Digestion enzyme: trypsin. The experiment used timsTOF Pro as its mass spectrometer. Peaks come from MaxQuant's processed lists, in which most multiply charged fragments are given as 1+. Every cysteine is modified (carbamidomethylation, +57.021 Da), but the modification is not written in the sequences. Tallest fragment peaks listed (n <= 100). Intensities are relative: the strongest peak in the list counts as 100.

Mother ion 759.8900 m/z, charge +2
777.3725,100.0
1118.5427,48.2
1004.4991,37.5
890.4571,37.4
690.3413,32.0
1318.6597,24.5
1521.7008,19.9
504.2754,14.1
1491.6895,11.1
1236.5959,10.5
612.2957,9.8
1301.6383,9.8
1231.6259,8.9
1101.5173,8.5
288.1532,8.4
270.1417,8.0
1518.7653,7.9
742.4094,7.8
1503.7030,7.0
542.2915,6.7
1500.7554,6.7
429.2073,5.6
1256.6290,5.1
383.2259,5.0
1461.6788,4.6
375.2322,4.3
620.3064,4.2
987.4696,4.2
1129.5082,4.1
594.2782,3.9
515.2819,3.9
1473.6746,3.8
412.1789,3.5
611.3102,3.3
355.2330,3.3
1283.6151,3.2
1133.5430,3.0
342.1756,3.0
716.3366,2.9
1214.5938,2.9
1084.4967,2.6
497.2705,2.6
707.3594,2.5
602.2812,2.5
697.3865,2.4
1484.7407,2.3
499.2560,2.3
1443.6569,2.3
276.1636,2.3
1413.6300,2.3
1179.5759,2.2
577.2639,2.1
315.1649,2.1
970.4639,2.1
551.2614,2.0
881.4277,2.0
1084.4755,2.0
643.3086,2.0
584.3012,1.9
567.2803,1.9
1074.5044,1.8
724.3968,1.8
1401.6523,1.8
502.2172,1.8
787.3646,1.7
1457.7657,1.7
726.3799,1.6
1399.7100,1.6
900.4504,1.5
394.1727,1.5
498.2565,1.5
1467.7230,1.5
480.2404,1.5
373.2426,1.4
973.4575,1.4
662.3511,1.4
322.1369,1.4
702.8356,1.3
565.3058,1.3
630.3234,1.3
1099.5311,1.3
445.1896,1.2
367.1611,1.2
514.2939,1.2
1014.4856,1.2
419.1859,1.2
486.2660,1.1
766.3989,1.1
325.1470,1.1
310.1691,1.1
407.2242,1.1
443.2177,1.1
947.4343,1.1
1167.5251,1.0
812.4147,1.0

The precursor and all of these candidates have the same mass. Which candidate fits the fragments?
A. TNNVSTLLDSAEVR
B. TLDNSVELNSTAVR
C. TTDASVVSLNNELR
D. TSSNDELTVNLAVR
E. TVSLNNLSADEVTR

Choice E, TVSLNNLSADEVTR.

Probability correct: 0.99
Peak annotations: 270.1417 b3-H2O+, 276.1636 y2+, 288.1532 b3+, 315.1649 int SLN, 342.1756 int LNN, 375.2322 y3+, 383.2259 b4-H2O+, 429.2073 int SLNN, 445.1896 int DEVT, 486.2660 y4-H2O+, 497.2705 b5-H2O+, 498.2565 b5-NH3+, 504.2754 y4+, 515.2819 b5+, 551.2614 y10-NH3++, 602.2812 y5-NH3+, 611.3102 b6-H2O+, 612.2957 b6-NH3+, 690.3413 y6+, 724.3968 b7-H2O+, 742.4094 b7+, 777.3725 y7+, 812.4147 b8-NH3+, 890.4571 y8+, 987.4696 y9-NH3+, 1004.4991 y9+, 1101.5173 y10-NH3+, 1118.5427 y10+, 1214.5938 y11-NH3+, 1231.6259 y11+, 1301.6383 y12-NH3+, 1318.6597 y12+, 1399.7100 y13-H2O+, 1518.7653 precursor+